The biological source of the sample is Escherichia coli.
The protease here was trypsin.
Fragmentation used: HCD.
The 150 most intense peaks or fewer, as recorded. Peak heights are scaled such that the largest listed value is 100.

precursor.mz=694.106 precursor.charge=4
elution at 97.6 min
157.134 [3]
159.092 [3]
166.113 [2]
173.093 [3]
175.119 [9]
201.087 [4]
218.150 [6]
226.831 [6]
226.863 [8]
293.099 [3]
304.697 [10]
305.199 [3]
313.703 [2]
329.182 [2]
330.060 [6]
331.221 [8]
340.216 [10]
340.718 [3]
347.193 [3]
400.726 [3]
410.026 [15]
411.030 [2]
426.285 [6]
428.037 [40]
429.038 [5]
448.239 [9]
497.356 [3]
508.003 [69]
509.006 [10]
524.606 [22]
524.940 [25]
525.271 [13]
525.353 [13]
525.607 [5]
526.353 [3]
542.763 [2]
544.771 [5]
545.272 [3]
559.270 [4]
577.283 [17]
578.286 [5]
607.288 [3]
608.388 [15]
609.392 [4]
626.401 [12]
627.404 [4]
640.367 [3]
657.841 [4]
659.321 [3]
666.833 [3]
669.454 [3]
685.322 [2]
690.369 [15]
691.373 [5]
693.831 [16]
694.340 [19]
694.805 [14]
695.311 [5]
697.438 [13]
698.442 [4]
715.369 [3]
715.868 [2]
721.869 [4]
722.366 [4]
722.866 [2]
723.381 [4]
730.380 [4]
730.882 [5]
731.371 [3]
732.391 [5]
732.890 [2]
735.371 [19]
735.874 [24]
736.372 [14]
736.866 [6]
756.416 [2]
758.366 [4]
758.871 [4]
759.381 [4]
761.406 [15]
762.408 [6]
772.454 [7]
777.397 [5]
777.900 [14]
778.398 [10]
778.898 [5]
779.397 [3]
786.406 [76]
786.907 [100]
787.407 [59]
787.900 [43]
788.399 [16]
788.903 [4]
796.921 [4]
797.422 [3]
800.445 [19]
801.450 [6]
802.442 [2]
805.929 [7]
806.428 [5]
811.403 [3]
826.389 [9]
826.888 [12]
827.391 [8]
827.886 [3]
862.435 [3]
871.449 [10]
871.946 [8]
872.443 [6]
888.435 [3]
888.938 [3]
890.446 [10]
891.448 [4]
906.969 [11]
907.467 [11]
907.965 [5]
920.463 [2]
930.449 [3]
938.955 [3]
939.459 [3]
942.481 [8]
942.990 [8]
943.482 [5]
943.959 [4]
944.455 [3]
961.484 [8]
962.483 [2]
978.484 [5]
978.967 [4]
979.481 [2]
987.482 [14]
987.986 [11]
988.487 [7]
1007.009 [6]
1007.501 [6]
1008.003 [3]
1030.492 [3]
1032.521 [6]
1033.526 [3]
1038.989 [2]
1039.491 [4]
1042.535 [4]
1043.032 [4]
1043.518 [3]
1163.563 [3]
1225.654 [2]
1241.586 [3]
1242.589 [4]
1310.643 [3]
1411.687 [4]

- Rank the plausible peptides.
  RVVAVTACPTGVAHTFMAAEAIETEAK - secure

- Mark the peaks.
  218.150	y2
304.697	b6-H2O 2+
305.199	b6-H2O 2+ isotope
313.703	b6 2+
329.182	y3-H2O
340.216	b7-H2O 2+
340.718	b7-H2O 2+ isotope
347.193	y3
400.726	b8 2+
426.285	b4
448.239	y4
497.356	a5
525.353	b5
526.353	b5 isotope
559.270	y5-H2O
577.283	y5
578.286	y5 isotope
608.388	b6-H2O
609.392	b6-H2O isotope
626.401	b6
627.404	b6 isotope
690.369	y6
691.373	y6 isotope
697.438	b7
698.442	b7 isotope
723.381	b15-H2O 2+
732.391	b15 2+
732.890	b15 2+ isotope
761.406	y7
762.408	y7 isotope
772.454	a8
796.921	b16-H2O 2+
797.422	b16-H2O 2+ isotope
800.445	b8
801.450	b8 isotope
805.929	b16 2+
806.428	b16 2+ isotope
862.435	b17-H2O 2+
871.449	b17 2+
871.946	b17 2+ isotope
872.443	b17 2+ 2nd isotope
888.435	y17 2+
888.938	y17 2+ isotope
890.446	y8
891.448	y8 isotope
906.969	b18 2+
907.467	b18 2+ isotope
907.965	b18 2+ 2nd isotope
930.449	y18-NH3 2+
938.955	y18 2+
939.459	y18 2+ isotope
942.481	b19 2+
942.990	b19 2+ isotope
961.484	y9
962.483	y9 isotope
978.484	y19-H2O 2+
978.967	y19-NH3 2+
987.482	y19 2+
987.986	y19 2+ isotope
988.487	y19 2+ 2nd isotope
1007.009	b20 2+
1030.492	y20-NH3 2+
1032.521	y10
1033.526	y10 isotope
1038.989	y20 2+
1039.491	y20 2+ isotope
1042.535	b21 2+
1043.032	b21 2+ isotope
1163.563	y11
1310.643	y12
1411.687	y13

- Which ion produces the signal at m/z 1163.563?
  Identity of m/z 1163.563: y11 - the last 11 residues (MAAEAIETEAK), charge 1+.

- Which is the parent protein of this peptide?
  PTS system fructose-specific EIIB'BC component (fruA, P20966), residues 105 to 131.

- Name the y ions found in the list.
  y2, y3, y4, y5, y6, y7, y8, y9, y10, y11, y12, y13, y17, y18, y19 and y20.